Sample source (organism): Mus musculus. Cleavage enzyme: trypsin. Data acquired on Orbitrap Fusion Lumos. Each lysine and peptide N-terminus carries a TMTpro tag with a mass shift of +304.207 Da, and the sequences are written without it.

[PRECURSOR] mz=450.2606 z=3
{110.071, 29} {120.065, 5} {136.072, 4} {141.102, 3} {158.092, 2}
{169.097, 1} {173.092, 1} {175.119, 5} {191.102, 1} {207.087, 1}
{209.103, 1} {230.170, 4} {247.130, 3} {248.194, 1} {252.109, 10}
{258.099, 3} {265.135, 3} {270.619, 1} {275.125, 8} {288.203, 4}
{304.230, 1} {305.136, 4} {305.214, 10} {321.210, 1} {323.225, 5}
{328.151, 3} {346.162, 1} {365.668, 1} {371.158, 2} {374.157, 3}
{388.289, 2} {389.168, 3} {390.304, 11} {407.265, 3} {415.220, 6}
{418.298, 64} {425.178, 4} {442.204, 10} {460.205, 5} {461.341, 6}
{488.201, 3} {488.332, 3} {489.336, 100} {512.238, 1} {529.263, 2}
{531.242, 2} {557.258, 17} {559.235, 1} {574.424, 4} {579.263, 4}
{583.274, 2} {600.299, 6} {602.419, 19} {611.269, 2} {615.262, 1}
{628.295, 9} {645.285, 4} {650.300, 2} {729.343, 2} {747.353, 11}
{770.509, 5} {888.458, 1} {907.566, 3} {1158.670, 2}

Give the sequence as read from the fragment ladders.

Precursor at m/z 450.2606 and 3+, hence neutral mass 1347.760 Da.

y series, C-terminal residue first, counted from water plus a proton (19.018):
y1 120.065: +101.047 = T
y2 191.102: +71.037 = A
y4 442.204: +251.102 = a gap that may be H + N (this step gives no order)
y5 579.263: +137.059 = H
y6 650.300: +71.037 = A
y7 747.353: +97.053 = P
How far from the last y ion to MH+? 601.41 = a stretch of undetermined residues

We read the b series from the N-terminus, starting from a proton (1.007):
b1 418.298: +417.291 = L/I with the terminal +304.21
b2 489.336: +71.038 = A
b3 602.419: +113.083 = L/I
b5 770.509: +168.090 = a gap that may be A + P (this step gives no order)
b6 907.566: +137.057 = H
b8 1158.670: +251.104 = a gap that may be H + N (this step gives no order)
Subtracting water and the last b ion from MH+: 172.09 = a gap that may be A + T (this step gives no order)

The steps fix LALPAH(251.104 Da)AT, where a mass stands for residues that they leave open. Any L could be I.

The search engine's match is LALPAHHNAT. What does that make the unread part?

HN accounts for the 251.104 gap (calc. 251.102).
The whole peptide comes to 1347.758 Da, against 1347.760 measured.

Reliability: 0.99
Fragment assignments: y1 +T 120.065; y2 +A 191.102; y4 +HN 442.204; y5 +H 579.263; y6 +A 650.300; y7 +P 747.353; b1 +L 418.298; b2 +A 489.336; b3 +L 602.419; b5 +PA 770.509; b6 +H 907.566; b8 +HN 1158.670; y2-H2O 173.092; y4-NH3 425.178; y7-H2O 729.343; y7-NH3^2 365.668; a1 390.304; a2 461.341; a3 574.424; internal PA-CO 141.102; internal PA 169.097; internal AH 209.103; internal HH-CO 247.130; internal HN 252.109; internal HH 275.125; internal AHH 346.162; internal HHN 389.168; internal AHHN 460.205; internal PAHHN 557.258; internal PAHHNA 628.295; imm. H 110.071; intact tag 305.214